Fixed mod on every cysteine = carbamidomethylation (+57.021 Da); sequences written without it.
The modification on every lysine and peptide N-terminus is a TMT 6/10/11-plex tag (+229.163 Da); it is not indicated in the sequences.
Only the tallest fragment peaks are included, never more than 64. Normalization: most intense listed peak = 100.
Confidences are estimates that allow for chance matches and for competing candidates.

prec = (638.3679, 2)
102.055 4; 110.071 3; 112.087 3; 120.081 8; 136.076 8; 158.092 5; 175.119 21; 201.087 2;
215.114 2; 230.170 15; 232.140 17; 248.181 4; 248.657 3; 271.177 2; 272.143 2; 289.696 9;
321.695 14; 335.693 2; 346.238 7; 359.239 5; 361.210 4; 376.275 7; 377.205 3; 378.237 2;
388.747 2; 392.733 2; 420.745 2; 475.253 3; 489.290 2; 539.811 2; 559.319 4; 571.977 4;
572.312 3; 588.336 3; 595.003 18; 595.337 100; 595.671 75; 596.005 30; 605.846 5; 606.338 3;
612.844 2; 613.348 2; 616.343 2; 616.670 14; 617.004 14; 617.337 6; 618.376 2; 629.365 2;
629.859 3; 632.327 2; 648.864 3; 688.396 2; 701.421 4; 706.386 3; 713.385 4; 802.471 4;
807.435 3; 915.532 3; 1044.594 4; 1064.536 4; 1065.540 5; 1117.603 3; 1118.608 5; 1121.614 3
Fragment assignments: y1 = 175.119, y2 = 232.140, whole tag = 230.170, y1-17 = 158.092, b7 = 1044.594, b4 = 701.421, E immonium = 102.055, b1 = 361.210, b5 = 802.471, b3 = 588.336, precursor-17^2 = 629.859, R-17 immonium = 112.087, y8 = 915.532, b2 = 475.253, y2-17 = 215.114, precursor-18^2 = 629.365, y6 = 688.396, y7-17^2 = 392.733
Proposed peptide: MNILTIEGR
ID confidence: 99%
Lower-ranked matches: none
Formula: C52[13C]4H99N14[15N]O16S | Calculated monoisotopic mass: 1274.7219 Da | Mass error: -0.5 ppm | Intensity explained: 20% | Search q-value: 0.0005 | Protein: Glycosyltransferase family 1 protein (DQK91_03785, A0A6P1ZJK6) | Residues: 1-9 | Taxon: Oceanidesulfovibrio marinus

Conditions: The material is from Oceanidesulfovibrio marinus. Sample details: run type: fraction series; strain: CS1; material: cells. enzyme=trypsin. Spectra were recorded on Q Exactive Plus using HCD fragmentation.